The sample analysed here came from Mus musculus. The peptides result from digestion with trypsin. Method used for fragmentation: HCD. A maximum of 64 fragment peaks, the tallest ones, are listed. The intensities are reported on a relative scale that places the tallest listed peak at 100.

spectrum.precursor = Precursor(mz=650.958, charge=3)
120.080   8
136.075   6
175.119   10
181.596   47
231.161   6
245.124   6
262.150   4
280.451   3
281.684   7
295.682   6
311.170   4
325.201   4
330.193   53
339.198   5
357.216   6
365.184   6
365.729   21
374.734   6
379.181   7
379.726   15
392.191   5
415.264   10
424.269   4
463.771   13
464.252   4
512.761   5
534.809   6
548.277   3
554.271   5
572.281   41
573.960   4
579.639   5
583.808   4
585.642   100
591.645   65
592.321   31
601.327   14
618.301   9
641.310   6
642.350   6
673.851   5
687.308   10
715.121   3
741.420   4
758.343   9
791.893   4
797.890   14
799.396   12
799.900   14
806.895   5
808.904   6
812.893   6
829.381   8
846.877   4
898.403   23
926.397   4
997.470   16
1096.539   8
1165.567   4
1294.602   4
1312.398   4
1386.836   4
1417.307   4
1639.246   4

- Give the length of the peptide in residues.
  It has 13 residues.

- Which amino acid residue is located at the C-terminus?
  Arginine [R].

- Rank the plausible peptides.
  (tmtpro)-RES(ph)VVS(ph)AADYFSR (near certain, 99%)

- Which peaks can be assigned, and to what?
  120.080 imm. F; 136.075 imm. Y; 175.119 y1; 231.161 b1^2; 245.124 y2-NH3; 262.150 y2; 295.682 b2^2; 330.193 b3-H3PO4^2; 379.181 b3^2; 379.726 b4-H3PO4^2; 392.191 y3-NH3; 512.761 b6-H3PO4^2; 548.277 b7-H3PO4^2; 554.271 y4-H2O; 572.281 y4; 618.301 prec-H3PO4^3; 641.310 b9-H3PO4^2; 687.308 y5; 758.343 y6; 829.381 y7; 898.403 y8-H3PO4; 997.470 y9-H3PO4; 1096.539 y10-H3PO4

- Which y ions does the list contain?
  y1, y2, y4, y5, y6 and y7.

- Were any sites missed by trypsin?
  The enzyme failed to cut after R1, giving a count of 1.

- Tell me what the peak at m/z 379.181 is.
  Ion: b3^2. m/z: 379.181. Corresponds to the first 3 residues (RES), charge 2+.

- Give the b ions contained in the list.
  b1, b2 and b3.